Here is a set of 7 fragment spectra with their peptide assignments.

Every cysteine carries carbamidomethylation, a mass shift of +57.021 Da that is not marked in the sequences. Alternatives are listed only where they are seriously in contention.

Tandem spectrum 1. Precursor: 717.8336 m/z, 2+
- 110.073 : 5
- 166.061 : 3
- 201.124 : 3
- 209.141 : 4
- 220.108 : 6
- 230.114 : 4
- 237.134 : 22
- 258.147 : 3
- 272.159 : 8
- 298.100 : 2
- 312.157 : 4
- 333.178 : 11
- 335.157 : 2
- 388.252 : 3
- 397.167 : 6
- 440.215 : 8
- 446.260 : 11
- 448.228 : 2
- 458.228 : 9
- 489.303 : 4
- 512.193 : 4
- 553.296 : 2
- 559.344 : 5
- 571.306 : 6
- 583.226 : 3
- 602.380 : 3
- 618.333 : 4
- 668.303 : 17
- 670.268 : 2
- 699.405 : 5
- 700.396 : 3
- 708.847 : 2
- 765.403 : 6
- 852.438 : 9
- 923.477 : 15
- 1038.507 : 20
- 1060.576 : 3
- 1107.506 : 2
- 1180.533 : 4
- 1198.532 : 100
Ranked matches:
1. VHCDASFGLICR (99%)
Measured neutral mass: 1433.653 Da
Interpreted peaks:
- H immonium, 110.07
- a2, 209.14
- b2, 237.13
- b3, 397.17
- y3, 448.23
- b4, 512.19
- b5, 583.23
- y5, 618.33
- y11++, 668.30
- b6, 670.27
- y6, 765.40
- y7, 852.44
- y8, 923.48
- y9, 1038.51
- y10-H2O, 1180.53
- y10, 1198.53

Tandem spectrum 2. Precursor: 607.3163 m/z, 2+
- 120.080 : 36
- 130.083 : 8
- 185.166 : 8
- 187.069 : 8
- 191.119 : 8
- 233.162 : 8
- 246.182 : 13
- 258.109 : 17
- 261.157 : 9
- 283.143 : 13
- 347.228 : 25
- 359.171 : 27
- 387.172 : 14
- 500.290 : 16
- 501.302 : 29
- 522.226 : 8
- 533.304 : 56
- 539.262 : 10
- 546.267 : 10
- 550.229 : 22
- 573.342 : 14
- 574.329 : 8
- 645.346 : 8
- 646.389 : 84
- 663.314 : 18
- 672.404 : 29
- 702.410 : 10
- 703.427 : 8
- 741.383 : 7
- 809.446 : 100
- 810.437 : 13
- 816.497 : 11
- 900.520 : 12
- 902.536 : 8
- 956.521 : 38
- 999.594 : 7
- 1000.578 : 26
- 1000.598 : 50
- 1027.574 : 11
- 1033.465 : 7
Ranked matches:
1. EGAFYLWTVK (99%)
Measured neutral mass: 1212.618 Da
Interpreted peaks:
- F immonium, 120.08
- b2, 187.07
- y2, 246.18
- b3, 258.11
- y3, 347.23
- b4-H2O, 387.17
- y4, 533.30
- b5-H2O, 550.23
- y5, 646.39
- b6-H2O, 663.31
- y6, 809.45
- y7, 956.52
- y8, 1027.57

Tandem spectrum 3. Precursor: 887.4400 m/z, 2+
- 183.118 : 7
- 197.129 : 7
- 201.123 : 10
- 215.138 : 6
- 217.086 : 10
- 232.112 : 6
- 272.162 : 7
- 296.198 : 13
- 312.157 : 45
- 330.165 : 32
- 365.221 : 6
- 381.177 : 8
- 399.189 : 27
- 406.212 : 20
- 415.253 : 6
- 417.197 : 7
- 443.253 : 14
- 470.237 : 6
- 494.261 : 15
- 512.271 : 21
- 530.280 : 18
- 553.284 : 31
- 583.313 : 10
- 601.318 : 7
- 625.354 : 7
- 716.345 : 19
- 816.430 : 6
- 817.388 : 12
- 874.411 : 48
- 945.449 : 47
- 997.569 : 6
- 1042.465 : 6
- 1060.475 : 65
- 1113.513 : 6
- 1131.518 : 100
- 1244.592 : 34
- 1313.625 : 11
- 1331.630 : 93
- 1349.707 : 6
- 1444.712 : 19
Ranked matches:
1. ISEISLADAGTYFCVK (99%)
Measured neutral mass: 1772.865 Da
Interpreted peaks:
- b2, 201.12
- SLA internal, 272.16
- b3-H2O, 312.16
- b3, 330.17
- y3, 406.21
- a4, 415.25
- SEIS internal, 417.20
- b4, 443.25
- b5-H2O, 512.27
- b5, 530.28
- y4, 553.28
- b6-H2O, 625.35
- y5, 716.35
- y6, 817.39
- y7, 874.41
- y8, 945.45
- y9-H2O, 1042.47
- y9, 1060.48
- y10-H2O, 1113.51
- y10, 1131.52
- y11, 1244.59
- y12-H2O, 1313.63
- y12, 1331.63
- y13, 1444.71

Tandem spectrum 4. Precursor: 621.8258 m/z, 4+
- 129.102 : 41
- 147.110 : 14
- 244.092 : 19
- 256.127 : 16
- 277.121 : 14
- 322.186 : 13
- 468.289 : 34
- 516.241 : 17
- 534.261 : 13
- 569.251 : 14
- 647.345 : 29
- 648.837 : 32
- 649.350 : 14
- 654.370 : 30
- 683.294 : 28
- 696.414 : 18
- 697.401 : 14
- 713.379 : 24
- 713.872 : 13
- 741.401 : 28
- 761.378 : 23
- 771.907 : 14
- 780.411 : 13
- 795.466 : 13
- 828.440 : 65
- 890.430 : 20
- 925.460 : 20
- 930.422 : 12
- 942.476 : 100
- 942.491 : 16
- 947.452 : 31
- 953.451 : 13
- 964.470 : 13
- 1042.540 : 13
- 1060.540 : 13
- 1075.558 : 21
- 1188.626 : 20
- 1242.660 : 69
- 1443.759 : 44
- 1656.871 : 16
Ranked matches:
1. KFEEINEGKLPGTVNSSWHAIK (99%)
Measured neutral mass: 2483.274 Da
Interpreted peaks:
- y1-H2O, 129.10
- y1, 147.11
- NE internal, 244.09
- HAI internal, 322.19
- y4, 468.29
- b4-H2O, 516.24
- b4, 534.26
- b5, 647.35
- y12++, 648.84
- y5, 654.37
- b13-H2O++, 713.38
- b13-NH3++, 713.87
- y6, 741.40
- b6, 761.38
- b14++, 771.91
- y7, 828.44
- b7, 890.43
- y8-NH3, 925.46
- b8-NH3, 930.42
- y8, 942.48
- b8, 947.45
- b9, 1075.56
- b10, 1188.63
- b13, 1443.76
- b15, 1656.87

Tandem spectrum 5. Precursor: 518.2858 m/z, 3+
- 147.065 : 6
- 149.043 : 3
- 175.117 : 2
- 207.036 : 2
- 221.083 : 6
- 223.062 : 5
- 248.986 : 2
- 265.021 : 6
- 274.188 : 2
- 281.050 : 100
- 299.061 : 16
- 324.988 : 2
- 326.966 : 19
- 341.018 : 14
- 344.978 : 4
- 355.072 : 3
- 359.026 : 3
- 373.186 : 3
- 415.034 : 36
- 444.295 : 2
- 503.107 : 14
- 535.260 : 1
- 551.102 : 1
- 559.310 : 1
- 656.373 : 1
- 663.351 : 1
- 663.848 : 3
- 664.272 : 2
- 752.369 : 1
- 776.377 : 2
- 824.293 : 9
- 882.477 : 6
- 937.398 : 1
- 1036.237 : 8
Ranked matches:
1. VKDATGVAETHAVVR (90%)
Measured neutral mass: 1551.836 Da
Interpreted peaks:
- y1, 175.12
- y2, 274.19
- y4, 444.30
- y13++, 663.35
- y8, 882.48

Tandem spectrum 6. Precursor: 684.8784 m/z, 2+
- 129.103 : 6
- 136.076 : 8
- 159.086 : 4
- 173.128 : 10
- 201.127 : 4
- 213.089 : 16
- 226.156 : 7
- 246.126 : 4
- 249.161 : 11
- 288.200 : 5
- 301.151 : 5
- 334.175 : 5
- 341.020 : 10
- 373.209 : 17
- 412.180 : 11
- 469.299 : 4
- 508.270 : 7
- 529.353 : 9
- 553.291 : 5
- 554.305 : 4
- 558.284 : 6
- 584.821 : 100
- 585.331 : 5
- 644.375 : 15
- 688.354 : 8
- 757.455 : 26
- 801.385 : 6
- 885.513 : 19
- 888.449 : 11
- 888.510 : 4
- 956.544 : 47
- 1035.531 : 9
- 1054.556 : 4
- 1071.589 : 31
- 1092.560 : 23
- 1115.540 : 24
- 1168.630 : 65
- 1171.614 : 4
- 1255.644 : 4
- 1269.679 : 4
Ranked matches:
1. SIPDAQLDQIIR (99%)
Measured neutral mass: 1367.742 Da
Interpreted peaks:
- a2, 173.13
- b2, 201.13
- PD internal, 213.09
- y2, 288.20
- PDAQ internal, 412.18
- y4, 529.35
- y10++, 584.82
- y5, 644.38
- y6, 757.46
- y7, 885.51
- y8, 956.54
- y9-NH3, 1054.56
- y9, 1071.59
- y10, 1168.63

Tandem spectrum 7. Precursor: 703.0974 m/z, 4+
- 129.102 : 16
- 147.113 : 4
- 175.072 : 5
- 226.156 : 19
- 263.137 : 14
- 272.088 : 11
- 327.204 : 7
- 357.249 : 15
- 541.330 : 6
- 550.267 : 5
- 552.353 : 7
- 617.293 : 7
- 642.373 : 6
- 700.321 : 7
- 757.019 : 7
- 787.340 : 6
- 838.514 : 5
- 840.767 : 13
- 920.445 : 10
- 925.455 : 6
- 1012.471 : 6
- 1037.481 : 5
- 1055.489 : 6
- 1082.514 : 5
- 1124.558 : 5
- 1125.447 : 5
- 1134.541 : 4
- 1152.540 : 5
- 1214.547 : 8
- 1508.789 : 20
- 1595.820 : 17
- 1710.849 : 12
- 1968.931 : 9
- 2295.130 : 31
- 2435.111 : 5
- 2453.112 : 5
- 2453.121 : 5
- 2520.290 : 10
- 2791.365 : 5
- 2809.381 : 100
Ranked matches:
1. SSDPKPTKEEDSPQCERPVTPSPIK (99%)
Measured neutral mass: 2808.360 Da
Interpreted peaks:
- y1-H2O, 129.10
- y1, 147.11
- b2, 175.07
- PK internal, 226.16
- b3-H2O, 272.09
- KPT internal, 327.20
- y3, 357.25
- y5, 541.33
- b10++, 550.27
- PKPTK internal, 552.35
- b20+++, 757.02
- y22+++, 840.77
- y16++, 920.45
- b11, 1214.55
- y13, 1508.79
- y14, 1595.82
- y15, 1710.85
- y17, 1968.93
- y20, 2295.13
- b22-H2O, 2435.11
- b22, 2453.12
- y22, 2520.29
- precursor, 2809.38

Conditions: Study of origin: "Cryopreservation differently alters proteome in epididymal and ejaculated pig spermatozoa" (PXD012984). This one is from Sus scrofa domesticus. Experimental condition: material: spermatozoa. Protease for the digest: trypsin. Instrument for these spectra: TripleTOF 5600.